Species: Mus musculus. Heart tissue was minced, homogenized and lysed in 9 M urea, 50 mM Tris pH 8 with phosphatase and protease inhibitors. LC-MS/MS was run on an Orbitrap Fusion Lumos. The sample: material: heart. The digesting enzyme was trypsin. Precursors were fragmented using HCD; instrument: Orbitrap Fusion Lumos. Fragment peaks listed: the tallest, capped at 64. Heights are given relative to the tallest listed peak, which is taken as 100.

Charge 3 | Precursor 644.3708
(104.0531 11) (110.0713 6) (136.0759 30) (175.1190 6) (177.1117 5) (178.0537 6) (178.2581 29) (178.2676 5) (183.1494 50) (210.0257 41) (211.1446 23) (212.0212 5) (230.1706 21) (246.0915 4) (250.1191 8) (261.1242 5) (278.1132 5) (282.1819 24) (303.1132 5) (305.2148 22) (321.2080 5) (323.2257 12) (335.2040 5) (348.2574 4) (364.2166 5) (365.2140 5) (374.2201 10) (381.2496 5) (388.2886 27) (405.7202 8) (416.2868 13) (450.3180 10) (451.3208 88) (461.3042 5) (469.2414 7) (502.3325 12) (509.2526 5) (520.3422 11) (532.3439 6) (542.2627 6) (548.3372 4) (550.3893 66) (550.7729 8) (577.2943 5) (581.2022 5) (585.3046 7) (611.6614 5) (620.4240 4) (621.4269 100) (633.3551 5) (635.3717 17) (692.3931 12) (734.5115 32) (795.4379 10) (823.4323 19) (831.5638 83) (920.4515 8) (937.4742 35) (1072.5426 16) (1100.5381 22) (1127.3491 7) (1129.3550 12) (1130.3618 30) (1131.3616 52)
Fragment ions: 451.3208: y1+ +K(+304.21); 550.3893: y2+ +V; 621.4269: y3+ +A; 734.5115: y4+ +I; 831.5638: y5+ +P; 416.2868: y5++; 520.3422: b2+ +SK(+304.21); 635.3717: b3+ +D; 692.3931: b4+ +G; 823.4323: b5+ +M; 937.4742: b6+ +N; 469.2414: b6++; 1100.5381: b7+ +Y; 550.7729: b7++; 502.3325: b2-H2O+; 920.4515: b6-NH3+; 542.2627: b7-NH3++; 795.4379: a5+; 1072.5426: a7+; 183.1494: internal PI-CO; 211.1446: internal PI; 246.0915: internal MN; 250.1191: internal NY-CO; 261.1242: internal YP; 278.1132: internal NY; 282.1819: internal PIA; 303.1132: internal GMN; 381.2496: internal PIAV; 548.3372: internal K(+304.21)D; 104.0531: imm M; 136.0759: imm Y; 305.2148: whole tag
Peptide: SK(+304.21)DGMNYPIAVK(+304.21) (0.99)
Modified residues: a TMTpro tag on K2 and a TMTpro tag on K12
Calculated monoisotopic mass: 1930.0843 Da
Backbone bonds with an ion: 10 of 11
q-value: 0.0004
Protein match: L-2-hydroxyglutarate dehydrogenase, mitochondrial (L2hgdh, Q91YP0)
Location: 233-244
Taxon: Mus musculus